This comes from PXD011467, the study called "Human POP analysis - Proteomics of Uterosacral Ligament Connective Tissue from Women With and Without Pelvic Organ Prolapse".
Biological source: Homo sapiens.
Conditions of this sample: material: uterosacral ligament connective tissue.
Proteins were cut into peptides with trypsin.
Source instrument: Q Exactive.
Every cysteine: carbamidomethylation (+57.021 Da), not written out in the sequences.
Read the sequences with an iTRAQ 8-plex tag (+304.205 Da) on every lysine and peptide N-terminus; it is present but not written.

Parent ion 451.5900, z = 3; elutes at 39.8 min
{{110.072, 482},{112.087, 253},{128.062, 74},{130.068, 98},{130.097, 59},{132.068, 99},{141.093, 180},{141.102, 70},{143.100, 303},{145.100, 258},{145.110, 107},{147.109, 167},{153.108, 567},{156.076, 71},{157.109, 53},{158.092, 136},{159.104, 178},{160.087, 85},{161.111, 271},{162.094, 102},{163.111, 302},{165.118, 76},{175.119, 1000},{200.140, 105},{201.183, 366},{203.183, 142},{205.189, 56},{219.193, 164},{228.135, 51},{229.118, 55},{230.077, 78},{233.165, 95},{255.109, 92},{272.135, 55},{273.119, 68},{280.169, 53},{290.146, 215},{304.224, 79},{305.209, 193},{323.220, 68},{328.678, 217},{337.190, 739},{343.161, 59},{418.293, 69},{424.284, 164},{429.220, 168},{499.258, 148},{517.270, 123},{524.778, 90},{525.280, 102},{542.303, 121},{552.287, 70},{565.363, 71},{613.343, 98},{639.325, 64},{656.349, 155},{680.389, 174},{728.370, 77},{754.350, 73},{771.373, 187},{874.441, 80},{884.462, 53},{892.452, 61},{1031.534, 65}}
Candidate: FIDNLRDR (high)
Calculated monoisotopic mass: 1351.7515 Da
Mass error: -2.5 ppm
Explained intensity: 40%
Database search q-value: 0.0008
Order taken from the database: F1-I2, L5-R6
Ions assigned:
Imm-R-17	112.087
y1-18	157.109
y1-17	158.092
y1	175.119
y2-18	272.135
y2-17	273.119
y4^2	280.169
y2	290.146
y5-17^2	328.678
y5^2	337.190
internal-IDN	343.161
a1	424.284
y3-17	429.220
internal-DNLR	499.258
y4-17	542.303
b2	565.363
y5-17	656.349
b3	680.389
y6-17	771.373
y7-17	884.462